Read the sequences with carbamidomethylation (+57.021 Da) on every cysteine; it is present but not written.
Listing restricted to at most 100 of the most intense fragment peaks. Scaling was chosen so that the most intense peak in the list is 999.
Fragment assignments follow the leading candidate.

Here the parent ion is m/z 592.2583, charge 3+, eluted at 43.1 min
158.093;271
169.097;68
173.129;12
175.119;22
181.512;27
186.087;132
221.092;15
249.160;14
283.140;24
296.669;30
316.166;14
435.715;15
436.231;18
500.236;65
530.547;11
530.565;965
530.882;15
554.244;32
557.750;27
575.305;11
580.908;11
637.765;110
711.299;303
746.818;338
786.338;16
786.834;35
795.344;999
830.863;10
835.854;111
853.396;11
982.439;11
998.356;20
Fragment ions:
  175.119 y1 +R
  436.231 y3 +FN
  296.669 y4++ +R
  435.715 y6++ +YD
  500.236 y7++ +E
  557.750 y8++ +D
  637.765 y9++ +C
  711.299 y10++ +F
  746.818 y11++ +A
  795.344 y12++ +P
  530.565 y12+++
  830.863 y13++ +A
  554.244 y13+++
  186.087 b2 +NA
  283.140 b3 +P
  575.305 y4-NH3
  853.396 y6-NH3
  982.439 y7-NH3
  786.338 y12-H2O++
  786.834 y12-NH3++
  158.093 a2
  169.097 int. AP
  316.166 int. PAF
Possible identities:
1. NAPAFCDEYDRFNR | 99%
Chemical formula: C76H107N23O25S | Neutral mass: 1773.753 Da

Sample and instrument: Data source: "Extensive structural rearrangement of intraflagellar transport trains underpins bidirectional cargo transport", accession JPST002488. Species of origin: Chlamydomonas reinhardtii. Sample conditions: strain: CC-4422 (dhc1b-3, mt+); genotype: dhc1b-3 temperature-sensitive dynein-2 heavy chain mutant; material: cilia; treatment: 34 °C for 10 hours, in situ DSSO cross-linking; medium: Tris-acetate-phosphate (TAP); extract: DSSO cross-linked peptides, size exclusion chromatography fraction; fraction: SEC B12. Proteins were proteolysed with trypsin. Measured on Orbitrap Eclipse.